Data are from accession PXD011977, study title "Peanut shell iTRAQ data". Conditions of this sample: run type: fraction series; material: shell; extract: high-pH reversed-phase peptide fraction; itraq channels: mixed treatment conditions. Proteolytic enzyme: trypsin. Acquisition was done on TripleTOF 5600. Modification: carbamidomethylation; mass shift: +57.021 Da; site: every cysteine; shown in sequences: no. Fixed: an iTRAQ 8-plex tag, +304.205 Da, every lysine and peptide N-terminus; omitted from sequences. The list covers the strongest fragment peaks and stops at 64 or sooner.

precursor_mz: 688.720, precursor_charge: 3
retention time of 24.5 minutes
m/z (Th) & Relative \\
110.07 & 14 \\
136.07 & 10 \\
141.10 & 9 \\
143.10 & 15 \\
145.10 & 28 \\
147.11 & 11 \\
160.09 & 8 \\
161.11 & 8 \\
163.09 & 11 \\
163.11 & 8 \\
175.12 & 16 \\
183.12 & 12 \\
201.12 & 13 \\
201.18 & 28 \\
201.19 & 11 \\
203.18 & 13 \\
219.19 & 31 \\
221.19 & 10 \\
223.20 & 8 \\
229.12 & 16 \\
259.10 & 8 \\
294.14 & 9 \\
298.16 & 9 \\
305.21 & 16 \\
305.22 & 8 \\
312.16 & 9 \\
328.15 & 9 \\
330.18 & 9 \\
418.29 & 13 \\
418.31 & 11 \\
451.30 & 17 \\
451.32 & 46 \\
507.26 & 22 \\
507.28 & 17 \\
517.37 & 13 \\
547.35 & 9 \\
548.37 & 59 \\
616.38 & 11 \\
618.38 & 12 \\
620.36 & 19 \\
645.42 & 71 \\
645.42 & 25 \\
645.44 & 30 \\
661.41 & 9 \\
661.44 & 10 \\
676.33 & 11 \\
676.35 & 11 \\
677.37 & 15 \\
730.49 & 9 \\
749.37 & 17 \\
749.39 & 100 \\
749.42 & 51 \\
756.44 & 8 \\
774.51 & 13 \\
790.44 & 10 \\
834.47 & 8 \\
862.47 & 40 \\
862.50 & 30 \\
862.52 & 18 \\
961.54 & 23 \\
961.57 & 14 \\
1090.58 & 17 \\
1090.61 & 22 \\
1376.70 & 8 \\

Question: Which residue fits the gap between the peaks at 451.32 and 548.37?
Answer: That is a gap of 97.05, so it matches proline (P) (residue mass 97.05).

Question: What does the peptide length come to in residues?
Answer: Number of residues: 13.

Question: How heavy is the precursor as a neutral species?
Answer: 2063.138 Da, found by subtracting 1.00728 from the m/z and multiplying the difference by 3.

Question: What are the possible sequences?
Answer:
- SDLEIVEVTEPPK (prob. 0.99)

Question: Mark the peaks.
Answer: b4 749.39; y2 548.37; y1 451.32; b5 862.47; y3 645.42; b6 961.54; b2 507.26; b3 620.36; b7 1090.58; y4-H2O 756.44

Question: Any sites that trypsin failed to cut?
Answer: None.

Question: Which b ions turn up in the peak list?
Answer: b2, b3, b4, b5, b6 and b7.

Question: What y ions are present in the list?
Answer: y1, y2 and y3.